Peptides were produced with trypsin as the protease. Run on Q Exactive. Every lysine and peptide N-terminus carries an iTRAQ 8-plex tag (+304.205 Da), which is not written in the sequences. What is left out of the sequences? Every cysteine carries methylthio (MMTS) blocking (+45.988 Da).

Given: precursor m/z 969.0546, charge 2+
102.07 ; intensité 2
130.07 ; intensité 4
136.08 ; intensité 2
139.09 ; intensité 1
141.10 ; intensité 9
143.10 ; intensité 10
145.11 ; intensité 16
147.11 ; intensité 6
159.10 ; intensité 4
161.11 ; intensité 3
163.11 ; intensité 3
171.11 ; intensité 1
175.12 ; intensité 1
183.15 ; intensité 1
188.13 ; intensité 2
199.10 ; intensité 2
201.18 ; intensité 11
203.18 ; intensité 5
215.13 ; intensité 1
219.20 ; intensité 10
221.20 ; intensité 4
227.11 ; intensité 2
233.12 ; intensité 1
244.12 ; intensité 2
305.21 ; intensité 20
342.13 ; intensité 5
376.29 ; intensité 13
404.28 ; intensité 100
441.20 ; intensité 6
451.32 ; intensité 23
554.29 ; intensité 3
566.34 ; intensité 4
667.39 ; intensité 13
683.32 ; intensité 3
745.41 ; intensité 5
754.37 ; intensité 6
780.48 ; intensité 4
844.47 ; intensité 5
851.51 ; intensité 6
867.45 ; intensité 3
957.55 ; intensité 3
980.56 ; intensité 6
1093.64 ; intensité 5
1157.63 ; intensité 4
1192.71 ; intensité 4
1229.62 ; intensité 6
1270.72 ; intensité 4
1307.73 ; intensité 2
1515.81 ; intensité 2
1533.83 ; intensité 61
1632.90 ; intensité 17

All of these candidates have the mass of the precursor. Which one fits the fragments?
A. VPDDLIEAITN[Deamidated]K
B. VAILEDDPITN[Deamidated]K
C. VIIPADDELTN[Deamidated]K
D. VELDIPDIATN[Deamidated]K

The peptide is VPDDLIEAITN[Deamidated]K (A). Tally of matched b and y ions: 13 for A, 9 for B, 8 for C and 7 for D.

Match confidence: 99%
Identified fragments:
- 305.21: intact tag
- 376.29: a1
- 404.28: b1
- 441.20: internal PDDL
- 451.32: y1
- 566.34: y2
- 667.39: y3
- 683.32: internal PDDLIE
- 780.48: y4
- 844.47: b5
- 851.51: y5
- 957.55: b6
- 980.56: y6
- 1093.64: y7
- 1157.63: b8
- 1270.72: b9
- 1515.81: y11-H2O
- 1533.83: y11